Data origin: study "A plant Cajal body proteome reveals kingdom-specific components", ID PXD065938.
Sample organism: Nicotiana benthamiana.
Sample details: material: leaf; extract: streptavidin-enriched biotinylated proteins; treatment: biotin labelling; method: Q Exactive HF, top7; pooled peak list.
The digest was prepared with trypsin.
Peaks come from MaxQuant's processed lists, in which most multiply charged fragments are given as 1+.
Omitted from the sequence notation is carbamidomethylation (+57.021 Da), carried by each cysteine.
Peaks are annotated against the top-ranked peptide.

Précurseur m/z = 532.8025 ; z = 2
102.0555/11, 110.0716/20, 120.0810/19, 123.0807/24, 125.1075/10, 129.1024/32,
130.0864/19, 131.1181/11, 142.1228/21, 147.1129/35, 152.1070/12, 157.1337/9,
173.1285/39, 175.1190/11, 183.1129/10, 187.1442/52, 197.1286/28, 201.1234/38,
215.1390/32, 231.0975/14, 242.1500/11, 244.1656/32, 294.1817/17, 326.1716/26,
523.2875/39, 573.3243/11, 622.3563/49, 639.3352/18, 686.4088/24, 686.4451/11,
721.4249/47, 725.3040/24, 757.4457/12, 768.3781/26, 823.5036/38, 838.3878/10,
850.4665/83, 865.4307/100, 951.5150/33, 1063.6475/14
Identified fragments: 147.1129 (y_1 +K), 294.1817 (y_2 +F), 523.2875 (y_4 +TQ), 622.3563 (y_5 +V), 721.4249 (y_6 +V), 850.4665 (y_7 +Q[+0.9840]), 951.5150 (y_8 +T), 215.1390 (b_2 +LT), 129.1024 (y_1-H2O), 130.0864 (y_1-NH3), 197.1286 (b_2-H2O), 326.1716 (b_3-H2O), 187.1442 (a_2), 173.1285 (int(VT-CO)), 183.1129 (int(VT-H2O)), 201.1234 (int(VT)), 231.0975 (int(TQ[+0.9840])), 120.0810 (immonium F)
Leading candidate: LTQ[+0.9840]VVTQFK
ID confidence: 99%
Mods: deamidation on Q3
Calculated mass: 1063.5914 Da
Backbone bonds with an ion: 7 of 8
Neutral mass: 1063.590 Da
Residues the ladder does not order: T6-Q7